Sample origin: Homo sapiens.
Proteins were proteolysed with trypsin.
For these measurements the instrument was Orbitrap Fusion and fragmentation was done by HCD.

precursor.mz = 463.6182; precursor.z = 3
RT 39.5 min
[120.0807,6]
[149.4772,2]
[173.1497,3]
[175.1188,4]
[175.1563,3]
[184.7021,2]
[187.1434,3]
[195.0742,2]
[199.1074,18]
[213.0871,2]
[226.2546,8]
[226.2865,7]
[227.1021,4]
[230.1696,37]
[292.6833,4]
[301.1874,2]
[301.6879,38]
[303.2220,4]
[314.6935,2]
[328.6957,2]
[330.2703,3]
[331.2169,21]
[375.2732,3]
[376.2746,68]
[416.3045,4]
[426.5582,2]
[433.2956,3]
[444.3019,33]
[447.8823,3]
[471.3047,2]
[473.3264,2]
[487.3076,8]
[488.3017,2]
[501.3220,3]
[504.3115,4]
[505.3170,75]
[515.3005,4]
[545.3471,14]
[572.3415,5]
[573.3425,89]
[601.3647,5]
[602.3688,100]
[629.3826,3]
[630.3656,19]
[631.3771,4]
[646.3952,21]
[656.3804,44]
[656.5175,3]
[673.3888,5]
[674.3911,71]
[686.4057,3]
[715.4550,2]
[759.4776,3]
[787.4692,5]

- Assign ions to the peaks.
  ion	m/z
y1	376.2746
y2	505.3170
y3	602.3688
y3++	301.6879
y4	715.4550
b1	331.2169
b2	444.3019
b3	573.3425
b4	674.3911
b5	787.4692
y2-H2O	487.3076
y3-H2O++	292.6833
b4-H2O	656.3804
a1	303.2220
a2	416.3045
a3	545.3471
a4	646.3952
a5	759.4776
internal PE-CO	199.1074
internal PE	227.1021
whole tag	230.1696

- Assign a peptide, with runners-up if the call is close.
  1) [TMT6plex]-TLETLPEK[TMT6plex], probability 0.99

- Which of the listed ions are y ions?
  y1, y2, y3 and y4.

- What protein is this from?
  Porphobilinogen deaminase (HMBS, P08397), residues 133 to 140.

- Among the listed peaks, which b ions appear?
  b1, b2, b3, b4 and b5.

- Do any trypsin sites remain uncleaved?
  Count: 0.